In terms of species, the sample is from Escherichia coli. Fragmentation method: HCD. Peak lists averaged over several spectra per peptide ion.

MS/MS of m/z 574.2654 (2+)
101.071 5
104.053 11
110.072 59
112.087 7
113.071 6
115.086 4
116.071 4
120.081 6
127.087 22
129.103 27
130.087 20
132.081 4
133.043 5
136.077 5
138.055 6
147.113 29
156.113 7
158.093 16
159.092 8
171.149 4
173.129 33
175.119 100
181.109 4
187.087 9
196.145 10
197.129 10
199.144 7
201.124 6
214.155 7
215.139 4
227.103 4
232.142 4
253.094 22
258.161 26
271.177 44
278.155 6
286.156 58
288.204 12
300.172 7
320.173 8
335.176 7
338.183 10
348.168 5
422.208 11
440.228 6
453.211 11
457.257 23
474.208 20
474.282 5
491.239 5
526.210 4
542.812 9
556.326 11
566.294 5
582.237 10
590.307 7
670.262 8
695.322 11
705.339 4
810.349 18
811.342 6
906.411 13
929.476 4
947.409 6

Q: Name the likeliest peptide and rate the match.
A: SLHDLC(cam)SGMK
Reliability: very strong

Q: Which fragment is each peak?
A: 147.113 is y1 | 278.155 is y2 | 335.176 is y3 | 422.208 is y4 | 582.237 is y5 | 695.322 is y6 | 348.168 is y6²⁺ | 810.349 is y7 | 947.409 is y8 | 474.208 is y8²⁺ | 201.124 is b2 | 338.183 is b3 | 453.211 is b4 | 566.294 is b5 | 129.103 is y1-H2O | 130.087 is y1-NH3 | 320.173 is b3-H2O | 173.129 is a2 | 526.210 is HDLC(cam) internal | 104.053 is Imm-M | 110.072 is Imm-H | 133.043 is Imm-C(cam) | 811.342 is y7+i

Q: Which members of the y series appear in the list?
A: y1, y2, y3, y4, y5, y6, y7 and y8.

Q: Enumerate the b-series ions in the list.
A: b2, b3, b4 and b5.

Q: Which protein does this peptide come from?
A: Phosphoglucosamine mutase (glmM, P31120), residues 358 to 367.

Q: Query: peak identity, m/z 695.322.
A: The peak at m/z 695.322 is assigned to y6, which represents the last 6 residues (LCSGMK), charge 1+.